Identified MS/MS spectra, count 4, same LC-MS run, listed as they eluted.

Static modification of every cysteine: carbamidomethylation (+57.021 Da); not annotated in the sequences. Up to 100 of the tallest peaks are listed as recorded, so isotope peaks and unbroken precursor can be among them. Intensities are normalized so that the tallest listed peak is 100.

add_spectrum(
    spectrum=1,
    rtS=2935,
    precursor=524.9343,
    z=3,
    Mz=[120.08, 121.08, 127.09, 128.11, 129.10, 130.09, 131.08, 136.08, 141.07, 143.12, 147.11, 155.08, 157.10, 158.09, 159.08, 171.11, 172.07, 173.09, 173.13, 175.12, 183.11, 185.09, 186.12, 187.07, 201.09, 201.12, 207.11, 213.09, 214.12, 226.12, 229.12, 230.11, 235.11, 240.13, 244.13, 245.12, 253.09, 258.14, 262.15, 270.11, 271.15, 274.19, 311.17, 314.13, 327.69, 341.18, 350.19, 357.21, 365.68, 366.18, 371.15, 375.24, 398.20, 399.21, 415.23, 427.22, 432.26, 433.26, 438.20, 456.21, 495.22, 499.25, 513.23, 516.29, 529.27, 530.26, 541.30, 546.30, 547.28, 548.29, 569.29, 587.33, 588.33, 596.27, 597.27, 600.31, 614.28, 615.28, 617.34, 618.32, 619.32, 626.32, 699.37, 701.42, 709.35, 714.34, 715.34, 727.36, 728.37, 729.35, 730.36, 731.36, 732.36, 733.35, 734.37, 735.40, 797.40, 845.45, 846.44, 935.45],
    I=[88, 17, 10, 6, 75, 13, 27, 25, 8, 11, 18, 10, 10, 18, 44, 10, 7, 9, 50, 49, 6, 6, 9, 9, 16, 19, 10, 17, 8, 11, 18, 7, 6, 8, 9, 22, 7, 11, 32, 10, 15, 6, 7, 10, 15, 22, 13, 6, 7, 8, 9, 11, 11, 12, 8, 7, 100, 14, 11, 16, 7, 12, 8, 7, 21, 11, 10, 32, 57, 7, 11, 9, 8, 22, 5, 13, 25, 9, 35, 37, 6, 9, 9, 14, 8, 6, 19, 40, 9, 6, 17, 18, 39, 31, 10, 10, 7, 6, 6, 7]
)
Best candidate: TGPDKDILDAN[Deamidated]GLSR
P(correct): 0.90
Next best: none
Ion assignments: a2 at 131.08, b2-18 at 141.07, y1-17 at 158.09, b2 at 159.08, y1 at 175.12, int. GLS-18 at 240.13, y2-17 at 245.12, int. GLS at 258.14, y2 at 262.15, int. GPD at 270.11, int. PDK at 341.18, int. KDI at 357.21, b4 at 371.15, y3 at 375.24, int. GPDK at 398.20, y4-17 at 415.23, y4 at 432.26, y4 iso1 at 433.26, int. PDKD at 456.21, b5 at 499.25, y5-18 at 529.27, y5-17 at 530.26, y5 at 547.28, y5 iso1 at 548.29, int. PDKDI at 569.29, b6-18 at 596.27, b6-18 iso1 at 597.27, y6-18 at 600.31, b6 at 614.28, b6 iso1 at 615.28, y6 at 618.32, y6 iso1 at 619.32, a7 at 699.37, b7-18 at 709.35, y7-18 at 715.34, b7 at 727.36, b7 iso1 at 728.37, y7 at 733.35, y8 at 846.44

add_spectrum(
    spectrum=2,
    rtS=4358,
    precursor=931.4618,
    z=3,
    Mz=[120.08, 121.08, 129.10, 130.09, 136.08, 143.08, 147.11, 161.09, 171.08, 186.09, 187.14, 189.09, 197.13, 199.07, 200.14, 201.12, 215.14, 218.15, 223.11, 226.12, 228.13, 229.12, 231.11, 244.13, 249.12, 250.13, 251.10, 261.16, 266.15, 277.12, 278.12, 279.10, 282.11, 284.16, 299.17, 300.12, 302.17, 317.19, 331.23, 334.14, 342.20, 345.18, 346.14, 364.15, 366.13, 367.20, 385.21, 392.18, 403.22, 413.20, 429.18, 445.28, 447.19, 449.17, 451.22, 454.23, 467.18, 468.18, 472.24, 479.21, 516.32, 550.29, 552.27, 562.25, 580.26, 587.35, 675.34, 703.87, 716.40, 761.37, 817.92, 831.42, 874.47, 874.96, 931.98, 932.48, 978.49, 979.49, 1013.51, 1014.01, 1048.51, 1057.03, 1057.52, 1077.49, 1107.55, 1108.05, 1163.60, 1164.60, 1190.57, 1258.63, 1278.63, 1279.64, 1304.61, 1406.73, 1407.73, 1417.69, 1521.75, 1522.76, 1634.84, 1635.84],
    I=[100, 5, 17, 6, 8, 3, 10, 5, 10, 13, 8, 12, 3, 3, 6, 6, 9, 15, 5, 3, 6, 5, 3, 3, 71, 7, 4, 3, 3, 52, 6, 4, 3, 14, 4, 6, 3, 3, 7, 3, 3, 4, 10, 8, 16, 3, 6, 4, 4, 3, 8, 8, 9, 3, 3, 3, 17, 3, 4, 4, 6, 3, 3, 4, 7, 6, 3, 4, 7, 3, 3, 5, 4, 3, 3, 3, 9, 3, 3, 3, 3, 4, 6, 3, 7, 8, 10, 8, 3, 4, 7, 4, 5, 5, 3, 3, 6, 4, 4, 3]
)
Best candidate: FESTLTSYDILDKDGKFDEAANIAK with an M+1 precursor
P(correct): 0.99
Next best: none
Ion assignments: F immonium at 120.08, F immonium iso1 at 121.08, y1-18 at 129.10, y1-17 at 130.09, Y immonium at 136.08, int. AA at 143.08, y1 at 147.11, int. ST-28 at 161.09, int. ST-18 at 171.08, int. TL-28 at 187.14, int. ST at 189.09, int. TL-18 at 197.13, y2-18 at 200.14, y2-17 at 201.12, int. TL at 215.14, y2 at 218.15, int. SY-28 at 223.11, int. NI at 228.13, int. DI at 229.12, int. DK at 244.13, a2 at 249.12, a2 iso1 at 250.13, int. SY at 251.10, b2 at 277.12, b2 iso1 at 278.12, int. YD at 279.10, int. STL-18 at 284.16, int. ANI at 299.17, int. STL at 302.17, y3 at 331.23, int. DIL at 342.20, b3-18 at 346.14, b3 at 364.15, int. SYD at 366.13, int. YDI at 392.18, int. STLT at 403.22, y4 at 445.28, b4-18 at 447.19, int. TSYD at 467.18, int. TSYD iso1 at 468.18, int. LDKD at 472.24, int. SYDI at 479.21, y5 at 516.32, y6 at 587.35, y13^2 at 703.87, y7 at 716.40, y15^2 at 817.92, y8 at 831.42, y16^2 at 874.47, y16^2 iso1 at 874.96, y9 at 978.49, y9 iso1 at 979.49, y18^2 at 1013.51, y18^2 iso1 at 1014.01, y19-17^2 at 1048.51, y19^2 at 1057.03, y19^2 iso1 at 1057.52, y20^2 at 1107.55, y20^2 iso1 at 1108.05, y11 at 1163.60, y11 iso1 at 1164.60, y12 at 1278.63, y12 iso1 at 1279.64, y13 at 1406.73, y13 iso1 at 1407.73, y14 at 1521.75, y14 iso1 at 1522.76, y15 at 1634.84, y15 iso1 at 1635.84

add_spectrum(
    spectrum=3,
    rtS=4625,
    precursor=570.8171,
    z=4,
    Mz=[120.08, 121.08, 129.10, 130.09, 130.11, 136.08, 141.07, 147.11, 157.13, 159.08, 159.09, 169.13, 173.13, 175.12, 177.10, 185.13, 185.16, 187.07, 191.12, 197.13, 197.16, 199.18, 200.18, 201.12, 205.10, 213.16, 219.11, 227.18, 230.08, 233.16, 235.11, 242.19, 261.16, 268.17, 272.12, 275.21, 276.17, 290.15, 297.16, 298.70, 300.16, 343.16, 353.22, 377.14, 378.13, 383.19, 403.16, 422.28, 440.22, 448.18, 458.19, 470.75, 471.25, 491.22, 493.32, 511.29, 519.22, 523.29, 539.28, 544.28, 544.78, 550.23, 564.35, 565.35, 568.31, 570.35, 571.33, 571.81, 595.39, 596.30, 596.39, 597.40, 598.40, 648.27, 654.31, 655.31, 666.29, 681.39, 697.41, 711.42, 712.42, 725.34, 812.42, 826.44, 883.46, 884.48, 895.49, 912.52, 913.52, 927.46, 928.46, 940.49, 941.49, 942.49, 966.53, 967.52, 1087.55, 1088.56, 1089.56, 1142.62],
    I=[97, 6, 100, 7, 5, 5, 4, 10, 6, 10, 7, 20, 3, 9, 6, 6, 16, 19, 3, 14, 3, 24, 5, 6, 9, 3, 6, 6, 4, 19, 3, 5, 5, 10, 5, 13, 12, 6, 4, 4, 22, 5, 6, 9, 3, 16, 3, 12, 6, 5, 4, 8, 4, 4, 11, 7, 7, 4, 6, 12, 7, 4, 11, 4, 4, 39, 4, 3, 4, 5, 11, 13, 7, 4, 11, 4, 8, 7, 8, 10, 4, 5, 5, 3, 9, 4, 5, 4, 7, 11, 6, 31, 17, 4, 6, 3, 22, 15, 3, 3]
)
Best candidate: IKPVADGVDALIFGGDFAAFKK with an M+1 precursor
P(correct): 0.99
Next best: none
Ion assignments: F immonium at 120.08, F immonium iso1 at 121.08, y1-18 at 129.10, y1-17 at 130.09, y1-18 iso1 at 130.11, y1 at 147.11, int. GGD at 230.08, b2 at 242.19, int. PVA at 268.17, int. DGV at 272.12, y2 at 275.21, int. FAA at 290.15, int. DAL at 300.16, int. VADG at 343.16, int. FGGD at 377.14, int. PVAD at 383.19, y3 at 422.28, int. PVADG at 440.22, y9^2 at 470.75, y9^2 iso1 at 471.25, int. PVADGV at 539.28, y10^2 at 544.28, y10^2 iso1 at 544.78, y5 at 564.35, y5 iso1 at 565.35, b7 at 681.39, y6 at 711.42, y6 iso1 at 712.42, y7 at 826.44, y8 at 883.46, y8 iso1 at 884.48, b9 at 895.49, y9 at 940.49, y9 iso1 at 941.49, y9 iso2 at 942.49, b10 at 966.53, y10 at 1087.55, y10 iso1 at 1088.56, y10 iso2 at 1089.56

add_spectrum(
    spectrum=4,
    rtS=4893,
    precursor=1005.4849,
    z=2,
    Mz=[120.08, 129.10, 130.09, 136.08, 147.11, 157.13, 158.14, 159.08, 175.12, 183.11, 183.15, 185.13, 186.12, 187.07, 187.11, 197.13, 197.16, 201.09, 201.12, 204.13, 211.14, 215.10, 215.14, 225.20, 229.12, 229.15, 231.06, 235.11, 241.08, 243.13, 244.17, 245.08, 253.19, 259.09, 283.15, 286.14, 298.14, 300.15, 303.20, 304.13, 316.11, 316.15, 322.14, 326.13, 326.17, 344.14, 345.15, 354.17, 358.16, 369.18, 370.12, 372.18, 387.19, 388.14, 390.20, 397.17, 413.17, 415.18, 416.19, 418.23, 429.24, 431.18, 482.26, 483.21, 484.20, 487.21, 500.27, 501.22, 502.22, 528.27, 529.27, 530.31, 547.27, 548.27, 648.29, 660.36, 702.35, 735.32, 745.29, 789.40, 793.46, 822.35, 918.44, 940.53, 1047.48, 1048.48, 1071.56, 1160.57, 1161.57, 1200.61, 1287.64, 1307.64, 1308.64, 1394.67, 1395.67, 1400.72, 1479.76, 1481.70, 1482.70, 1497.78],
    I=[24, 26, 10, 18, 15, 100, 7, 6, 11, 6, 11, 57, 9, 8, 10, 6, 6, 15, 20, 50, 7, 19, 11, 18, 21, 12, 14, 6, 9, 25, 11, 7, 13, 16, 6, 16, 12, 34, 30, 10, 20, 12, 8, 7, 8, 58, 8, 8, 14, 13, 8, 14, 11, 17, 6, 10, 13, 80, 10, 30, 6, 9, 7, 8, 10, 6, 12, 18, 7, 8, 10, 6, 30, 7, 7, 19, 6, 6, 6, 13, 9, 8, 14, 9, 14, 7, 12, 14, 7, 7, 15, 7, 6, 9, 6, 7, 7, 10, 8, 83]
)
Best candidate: AIDDLSSFLEEEIEDVGK with an M+1 precursor
P(correct): 0.99
Next best: none
Ion assignments: F immonium at 120.08, y1-18 at 129.10, y1-17 at 130.09, y1 at 147.11, a2 at 157.13, a2 iso1 at 158.14, b2 at 185.13, y2-18 at 186.12, y2-17 at 187.11, y2 at 204.13, int. DLS-18 at 298.14, b3 at 300.15, y3 at 303.20, int. SSF-18 at 304.13, int. DLS at 316.15, int. SSF at 322.14, int. IDD at 344.14, int. IDD iso1 at 345.15, int. LEE-18 at 354.17, int. IED at 358.16, int. EEE-18 at 370.12, int. LEE at 372.18, a4 at 387.19, int. EEE at 388.14, int. FLE at 390.20, b4-18 at 397.17, b4 at 415.18, b4 iso1 at 416.19, y4 at 418.23, int. DDLS at 431.18, int. EIED at 487.21, a5 at 500.27, int. LEEE at 501.22, int. LEEE iso1 at 502.22, b5 at 528.27, y5-18 at 529.27, y5 at 547.27, y5 iso1 at 548.27, y6 at 660.36, y7 at 789.40, y8 at 918.44, y9 at 1047.48, y9 iso1 at 1048.48, y10 at 1160.57, y10 iso1 at 1161.57, y11 at 1307.64, y11 iso1 at 1308.64, y12 at 1394.67, y12 iso1 at 1395.67, y13 at 1481.70, y13 iso1 at 1482.70

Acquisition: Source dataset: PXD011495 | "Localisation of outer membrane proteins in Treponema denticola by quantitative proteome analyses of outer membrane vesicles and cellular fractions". Sample: Treponema denticola ATCC 35405. SDS-PAGE for 6 min, in-gel trypsin digestion, Orbitrap (Q Exactive) LC-MS/MS, label-free quantification with MaxQuant. Proteins were cut into peptides with trypsin. The experiment used Q Exactive as its mass spectrometer.